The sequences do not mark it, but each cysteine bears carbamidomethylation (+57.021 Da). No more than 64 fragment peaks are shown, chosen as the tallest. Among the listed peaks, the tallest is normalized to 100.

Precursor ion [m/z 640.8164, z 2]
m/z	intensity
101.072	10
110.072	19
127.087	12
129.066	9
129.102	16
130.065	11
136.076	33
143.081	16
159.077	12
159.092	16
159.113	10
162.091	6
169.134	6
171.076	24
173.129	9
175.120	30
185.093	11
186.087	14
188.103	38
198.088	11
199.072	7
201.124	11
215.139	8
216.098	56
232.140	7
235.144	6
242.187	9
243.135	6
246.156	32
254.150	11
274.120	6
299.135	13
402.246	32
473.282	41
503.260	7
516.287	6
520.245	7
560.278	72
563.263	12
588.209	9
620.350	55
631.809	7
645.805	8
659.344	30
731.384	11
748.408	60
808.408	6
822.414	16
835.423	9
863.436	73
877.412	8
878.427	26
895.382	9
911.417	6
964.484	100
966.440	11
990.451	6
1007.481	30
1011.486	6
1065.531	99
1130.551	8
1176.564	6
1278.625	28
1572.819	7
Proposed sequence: NTTTDQFAGVAR
Reliability: secure
Close rivals: none
Modifications: none | Formula: C53H85N17O20 | Calculated mass: 1279.6157 Da | Precursor mass error: +2.0 ppm | Measured neutral mass: 1279.618 Da | Order taken from the database: N1-T2, G9-V10
Fragment ions: 175.120 (y(1)), 246.156 (y(2)), 402.246 (y(4)), 473.282 (y(5)), 620.350 (y(6)), 748.408 (y(7)), 863.436 (y(8)), 964.484 (y(9)), 1065.531 (y(10)), 216.098 (b(2)), 731.384 (y(7)-NH3), 198.088 (b(2)-H2O), 199.072 (b(2)-NH3), 299.135 (b(3)-H2O), 188.103 (a(2)), 631.809 (precursor-H2O²⁺), 129.066 (internal-AG), 101.072 (imm Q)

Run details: The sample derives from Pseudomonas aeruginosa BWHPSA046. Recorded for this sample: strain: PAO1; material: total cell lysate; extract: streptavidin enrichment of desthiobiotin-clicked proteins. The proteins had been digested by trypsin. Spectra from Q Exactive Plus. Fragments with a clear isotope pattern were recalculated as singly charged ions.